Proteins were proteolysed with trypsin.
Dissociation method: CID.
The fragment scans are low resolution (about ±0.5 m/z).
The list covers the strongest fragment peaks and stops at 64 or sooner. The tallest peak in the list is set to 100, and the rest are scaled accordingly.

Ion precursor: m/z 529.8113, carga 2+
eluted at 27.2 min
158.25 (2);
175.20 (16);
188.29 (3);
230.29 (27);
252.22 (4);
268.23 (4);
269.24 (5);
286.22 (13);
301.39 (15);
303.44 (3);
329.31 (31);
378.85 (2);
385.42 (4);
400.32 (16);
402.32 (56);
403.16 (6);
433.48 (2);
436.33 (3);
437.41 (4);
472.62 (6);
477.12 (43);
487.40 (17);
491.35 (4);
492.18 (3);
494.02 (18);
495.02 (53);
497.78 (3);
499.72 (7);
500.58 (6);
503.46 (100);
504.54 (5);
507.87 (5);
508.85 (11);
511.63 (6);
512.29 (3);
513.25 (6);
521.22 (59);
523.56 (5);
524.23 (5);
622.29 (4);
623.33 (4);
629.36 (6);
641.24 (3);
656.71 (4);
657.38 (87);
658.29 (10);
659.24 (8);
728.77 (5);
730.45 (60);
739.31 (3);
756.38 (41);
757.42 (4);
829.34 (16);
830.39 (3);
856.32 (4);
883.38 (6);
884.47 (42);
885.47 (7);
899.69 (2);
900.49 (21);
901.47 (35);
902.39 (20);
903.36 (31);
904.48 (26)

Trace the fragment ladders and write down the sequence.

Converting the precursor at m/z 529.8113 (2+) to neutral mass gives 1057.608 Da.

y ladder, starting at 19.018 for water plus a proton, read from the C-terminus:
y1 175.20: +156.18 = R
y3 402.32: +227.12 = possibly A + R, or L/I + N, or Q + V
y? 730.45: +328.13 = a gap, left open
The last y ion falls 328.17 short of MH+, which corresponds to V with the terminal +229.16

b series | from N-terminus | start H+ (1.007):
b1 329.31: +328.30 = V with the terminal +229.16
b2 400.32: +71.01 = A
b4 657.38: +257.06 = possibly A + W, or C(+57.02) + P, or E + Q, or R + T
b5 756.38: +99.00 = V
b6 884.47: +128.09 = Q
Final b -> MH+ less water: 156.13 = R

These steps get as far as (+229.16)-VA[257.06]VQR, leaving the gaps open.

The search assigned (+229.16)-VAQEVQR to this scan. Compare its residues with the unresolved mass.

QE weighs 257.101, for the gap of 257.06.
The peptide's calculated mass is 1057.608 Da.

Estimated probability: 90%
Fragment annotation: b4 657.38, y6 730.45, precursor-H2O²⁺ 521.22, y3 402.32, b6 884.47, b5 756.38, b1 329.31, y1 175.20, b2 400.32, a1 301.39, y2-NH3 286.22, b4 iso1 658.29, b6 iso1 885.47, y3 iso1 403.16, y4-H2O 513.25, b5 iso1 757.42